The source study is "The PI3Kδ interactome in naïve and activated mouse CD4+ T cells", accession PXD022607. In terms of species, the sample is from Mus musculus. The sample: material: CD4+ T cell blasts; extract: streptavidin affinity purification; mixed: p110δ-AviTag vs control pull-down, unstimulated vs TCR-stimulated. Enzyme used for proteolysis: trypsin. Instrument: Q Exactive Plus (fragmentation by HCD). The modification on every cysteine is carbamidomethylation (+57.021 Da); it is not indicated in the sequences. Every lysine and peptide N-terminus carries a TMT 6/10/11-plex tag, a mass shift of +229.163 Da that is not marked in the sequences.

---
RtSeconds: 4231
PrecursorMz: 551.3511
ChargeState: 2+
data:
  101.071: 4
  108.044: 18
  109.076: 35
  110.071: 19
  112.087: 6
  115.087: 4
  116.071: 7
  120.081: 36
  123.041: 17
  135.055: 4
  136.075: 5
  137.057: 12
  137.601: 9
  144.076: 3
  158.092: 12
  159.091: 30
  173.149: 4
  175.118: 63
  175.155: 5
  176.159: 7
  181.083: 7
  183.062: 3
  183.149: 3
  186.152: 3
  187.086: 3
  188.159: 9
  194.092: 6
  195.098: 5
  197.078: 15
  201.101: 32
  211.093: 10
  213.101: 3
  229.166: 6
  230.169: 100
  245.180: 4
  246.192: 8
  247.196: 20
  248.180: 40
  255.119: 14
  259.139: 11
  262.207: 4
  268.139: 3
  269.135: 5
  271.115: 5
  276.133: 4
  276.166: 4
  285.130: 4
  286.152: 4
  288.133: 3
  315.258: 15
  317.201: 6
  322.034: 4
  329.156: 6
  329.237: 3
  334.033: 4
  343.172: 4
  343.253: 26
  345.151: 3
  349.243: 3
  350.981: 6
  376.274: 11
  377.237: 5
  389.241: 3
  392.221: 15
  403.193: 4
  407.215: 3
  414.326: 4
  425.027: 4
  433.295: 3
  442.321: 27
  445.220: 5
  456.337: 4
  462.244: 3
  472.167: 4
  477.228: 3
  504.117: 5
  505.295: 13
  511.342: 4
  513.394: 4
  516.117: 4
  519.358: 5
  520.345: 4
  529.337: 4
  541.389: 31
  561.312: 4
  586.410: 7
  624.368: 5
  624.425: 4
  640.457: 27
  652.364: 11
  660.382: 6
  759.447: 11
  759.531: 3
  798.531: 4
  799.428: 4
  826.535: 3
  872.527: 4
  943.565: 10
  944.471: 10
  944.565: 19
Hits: {"LVVVWTR": "firm"}
Formula: C50[13C]4H89N12[15N]O11
Calculated mass: 1100.6909 Da
Mass error: -3.0 ppm
Backbone bonds with an ion: 6 of 6
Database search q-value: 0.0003
Neutral mass: 1100.688 Da
Marked peaks:
- 112.09: imm(R-NH3)
- 158.09: y1-NH3
- 159.09: imm(W)
- 175.12: y1
- 230.17: tag ion
- 259.14: y2-NH3
- 276.17: y2
- 315.26: a1
- 343.25: b1
- 414.33: a2
- 442.32: b2
- 445.22: y3-NH3
- 462.24: y3
- 513.39: a3
- 541.39: b3
- 561.31: y4
- 640.46: b4
- 660.38: y5
- 759.45: y6
- 826.54: b5